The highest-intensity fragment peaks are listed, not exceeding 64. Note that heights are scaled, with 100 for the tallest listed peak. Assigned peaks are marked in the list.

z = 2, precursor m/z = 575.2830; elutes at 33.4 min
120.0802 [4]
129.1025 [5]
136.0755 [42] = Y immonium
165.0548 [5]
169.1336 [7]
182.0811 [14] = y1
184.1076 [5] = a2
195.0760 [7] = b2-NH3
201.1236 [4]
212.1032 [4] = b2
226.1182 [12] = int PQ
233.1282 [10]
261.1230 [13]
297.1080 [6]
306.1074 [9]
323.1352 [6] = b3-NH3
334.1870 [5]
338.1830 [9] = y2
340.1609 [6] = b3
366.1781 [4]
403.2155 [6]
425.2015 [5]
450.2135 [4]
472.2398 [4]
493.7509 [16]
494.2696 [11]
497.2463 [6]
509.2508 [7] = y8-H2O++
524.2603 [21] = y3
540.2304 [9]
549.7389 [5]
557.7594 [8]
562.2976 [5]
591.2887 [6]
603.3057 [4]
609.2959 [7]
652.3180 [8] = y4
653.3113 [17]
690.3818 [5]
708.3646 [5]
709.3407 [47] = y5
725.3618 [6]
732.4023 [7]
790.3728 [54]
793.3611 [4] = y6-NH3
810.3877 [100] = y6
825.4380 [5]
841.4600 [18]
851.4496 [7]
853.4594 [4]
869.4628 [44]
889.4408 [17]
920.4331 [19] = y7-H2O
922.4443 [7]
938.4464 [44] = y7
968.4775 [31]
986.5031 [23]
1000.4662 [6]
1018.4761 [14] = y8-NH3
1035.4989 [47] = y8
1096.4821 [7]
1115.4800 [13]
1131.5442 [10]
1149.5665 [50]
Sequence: NPQTGQWRY [90%]
Mods: none | Calculated mass: 1148.5363 Da | Explained intensity: 45% | Bond coverage: 8 of 8 | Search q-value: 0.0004 | Protein match: Kelch-like protein 21 (KLHL21, Q9UJP4) | Residues: 308-316 | Taxon: Homo sapiens | Observed mass: 1148.551 Da | Order not shown by the fragments: none

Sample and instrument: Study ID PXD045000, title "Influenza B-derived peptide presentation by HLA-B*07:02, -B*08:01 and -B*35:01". Species of origin: Homo sapiens. Recorded for this sample: strain: C1R.B*35:01; material: B-lymphoblastoid cells; genotype: transfected with HLA-B*35:01; treatment: uninfected; extract: HLA class I peptides immunopurified with W6/32 antibody; fraction: pool 4. Enzyme: none (no digestion step). These spectra were measured on Q Exactive.